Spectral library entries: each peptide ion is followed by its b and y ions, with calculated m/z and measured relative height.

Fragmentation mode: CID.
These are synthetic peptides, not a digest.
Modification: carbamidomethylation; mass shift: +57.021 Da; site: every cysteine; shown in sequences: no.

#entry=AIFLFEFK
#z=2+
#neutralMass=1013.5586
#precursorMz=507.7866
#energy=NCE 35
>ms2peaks
147.113: 1% [y1+]
185.128: 17% [b2+]
294.181: 3% [y2+]
332.197: 11% [b3+]
342.192: 1% [y5++]
415.726: 14% [y6++]
423.224: 4% [y3+]
445.281: 11% [b4+]
472.268: 1% [y7++]
570.292: 21% [y4+]
592.349: 3% [b5+]
683.376: 16% [y5+]
721.392: 3% [b6+]
830.445: 100% [y6+]
868.460: 2% [b7+]
943.529: 1% [y7+]

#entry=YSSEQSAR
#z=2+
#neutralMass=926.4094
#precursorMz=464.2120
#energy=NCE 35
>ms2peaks
175.119: 9% [y1+]
231.127: 1% [y4++]
246.156: 5% [y2+]
251.103: 42% [b2+]
333.188: 28% [y3+]
338.135: 9% [b3+]
339.164: 10% [y6++]
590.289: 17% [y5+]
595.236: 19% [b5+]
677.321: 100% [y6+]
682.268: 2% [b6+]
753.305: 7% [b7+]
764.353: 18% [y7+]

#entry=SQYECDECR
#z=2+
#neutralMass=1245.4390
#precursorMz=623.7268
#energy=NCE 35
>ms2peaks
175.119: 1% [y1+]
216.098: 29% [b2+]
290.113: 1% [y4++]
335.150: 10% [y2+]
370.129: 1% [y5++]
379.161: 13% [b3+]
464.192: 9% [y3+]
508.204: 11% [b4+]
516.182: 21% [y7++]
579.219: 14% [y4+]
580.211: 5% [y8++]
668.234: 3% [b5+]
739.250: 42% [y5+]
783.261: 5% [b6+]
868.292: 45% [y6+]
912.304: 4% [b7+]
1031.356: 100% [y7+]
1072.335: 2% [b8+]
1159.414: 1% [y8+]

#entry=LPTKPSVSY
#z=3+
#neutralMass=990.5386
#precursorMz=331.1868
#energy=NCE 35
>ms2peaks
182.081: 63% [y1+]
211.144: 17% [b2+]
220.647: 1% [b4++]
269.113: 1% [y2+]
269.173: 1% [b5++]
312.192: 3% [b3+]
312.689: 3% [b6++]
368.182: 66% [y3+]
391.208: 1% [y7++]
405.740: 100% [b8++]
439.735: 2% [y8++]
440.287: 2% [b4+]
455.214: 1% [y4+]
537.340: 1% [b5+]
552.266: 1% [y5+]
624.372: 1% [b6+]
680.361: 1% [y6+]

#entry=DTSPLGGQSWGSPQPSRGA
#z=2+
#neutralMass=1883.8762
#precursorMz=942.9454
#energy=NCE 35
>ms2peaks
303.178: 1% [y3+]
390.210: 4% [y4+]
401.167: 3% [b4+]
487.262: 54% [y5+]
514.251: 4% [b5+]
521.757: 2% [y10++]
565.273: 6% [y11++]
571.272: 3% [b6+]
615.321: 4% [y6+]
628.294: 1% [b7+]
686.324: 8% [y14++]
712.374: 55% [y7+]
756.352: 8% [b8+]
791.392: 100% [y16++]
799.406: 12% [y8+]
834.908: 46% [y17++]
843.384: 6% [b9+]
856.427: 40% [y9+]
869.911: 18% [b17++]
885.432: 16% [y18++]
898.422: 24% [b18++]
1029.464: 13% [b10+]
1042.506: 8% [y10+]
1086.485: 4% [b11+]
1129.538: 20% [y11+]
1173.517: 19% [b12+]
1257.597: 3% [y12+]
1314.619: 9% [y13+]
1371.640: 17% [y14+]
1398.628: 38% [b14+]
1495.681: 1% [b15+]
1581.777: 3% [y16+]
1582.713: 1% [b16+]

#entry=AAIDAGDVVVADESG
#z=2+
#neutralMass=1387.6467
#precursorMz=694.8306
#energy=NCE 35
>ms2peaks
256.166: 4% [b3+]
292.114: 3% [y3+]
371.193: 8% [b4+]
407.141: 23% [y4+]
442.230: 9% [b5+]
478.178: 54% [y5+]
499.251: 3% [b6+]
577.246: 88% [y6+]
614.278: 29% [b7+]
676.315: 87% [y7+]
713.346: 48% [b8+]
775.383: 15% [y8+]
812.415: 100% [b9+]
890.410: 5% [y9+]
911.483: 90% [b10+]
947.432: 16% [y10+]
982.520: 54% [b11+]
1018.469: 10% [y11+]
1097.547: 10% [b12+]
1133.496: 17% [y12+]
1226.590: 14% [b13+]
1246.580: 1% [y13+]

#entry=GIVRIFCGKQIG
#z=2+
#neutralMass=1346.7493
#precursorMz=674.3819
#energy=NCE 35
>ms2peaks
270.181: 1% [b3+]
317.182: 5% [y3+]
423.736: 1% [b7++]
426.282: 10% [b4+]
445.277: 1% [y4+]
452.247: 1% [b8++]
461.744: 1% [y8++]
502.298: 8% [y5+]
516.295: 7% [b9++]
539.366: 11% [b5+]
580.324: 68% [b10++]
589.329: 4% [y10++]
636.866: 100% [b11++]
662.329: 8% [y6+]
686.435: 29% [b6+]
809.397: 4% [y7+]
846.465: 30% [b7+]
903.487: 12% [b8+]
922.482: 3% [y8+]
1031.582: 65% [b9+]
1078.583: 1% [y9+]
1159.641: 2% [b10+]
1177.651: 1% [y10+]

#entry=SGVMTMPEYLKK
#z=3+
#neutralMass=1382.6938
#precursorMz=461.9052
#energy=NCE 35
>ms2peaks
145.061: 4% [b2+]
147.113: 1% [y1+]
244.129: 18% [b3+]
275.208: 1% [y2+]
276.181: 1% [y4++]
375.170: 3% [b4+]
388.292: 1% [y3+]
389.229: 10% [y6++]
454.749: 5% [y7++]
476.217: 2% [b5+]
505.273: 37% [y8++]
551.355: 2% [y4+]
570.793: 100% [y9++]
607.258: 1% [b6+]
619.301: 1% [b11++]
620.327: 67% [y10++]
648.838: 24% [y11++]
680.398: 1% [y5+]
704.311: 1% [b7+]
777.451: 7% [y6+]
833.353: 1% [b8+]
908.491: 1% [y7+]
1009.539: 1% [y8+]
1109.501: 1% [b10+]